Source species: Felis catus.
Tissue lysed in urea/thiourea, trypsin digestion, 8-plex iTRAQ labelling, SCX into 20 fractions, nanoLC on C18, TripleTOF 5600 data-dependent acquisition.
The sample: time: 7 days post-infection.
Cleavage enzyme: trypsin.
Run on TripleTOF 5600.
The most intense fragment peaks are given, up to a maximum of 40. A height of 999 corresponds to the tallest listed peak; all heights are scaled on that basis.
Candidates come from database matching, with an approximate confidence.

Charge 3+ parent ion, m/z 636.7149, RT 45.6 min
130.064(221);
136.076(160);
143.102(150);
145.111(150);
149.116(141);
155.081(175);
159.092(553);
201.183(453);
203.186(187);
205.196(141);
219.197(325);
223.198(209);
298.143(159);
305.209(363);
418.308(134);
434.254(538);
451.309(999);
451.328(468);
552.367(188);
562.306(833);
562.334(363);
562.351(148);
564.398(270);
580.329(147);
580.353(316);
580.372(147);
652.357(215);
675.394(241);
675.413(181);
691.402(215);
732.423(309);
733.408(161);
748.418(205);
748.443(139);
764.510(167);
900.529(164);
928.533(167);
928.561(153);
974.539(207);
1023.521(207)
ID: [+304.2054]-SWLGPEAVSLLK[+304.2054]
P(correct): 90%
Chemical formula: C75[13C]14H146N20[15N]2O23; Calculated monoisotopic mass: 1907.1342 Da; Error: -5.9 ppm; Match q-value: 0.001; From protein: Motile sperm domain containing 2 (MOSPD2, A0ABI7VZE0); Location: 200-211; Residues the ladder does not order: S1-L3, P5-V8, S9-L10
Ion assignments: 159.092 -> W immonium | 305.209 -> tag ion | 451.309 -> y1+ | 564.398 -> y2+ | 691.402 -> b3+ | 748.418 -> b4+ | 764.510 -> y4+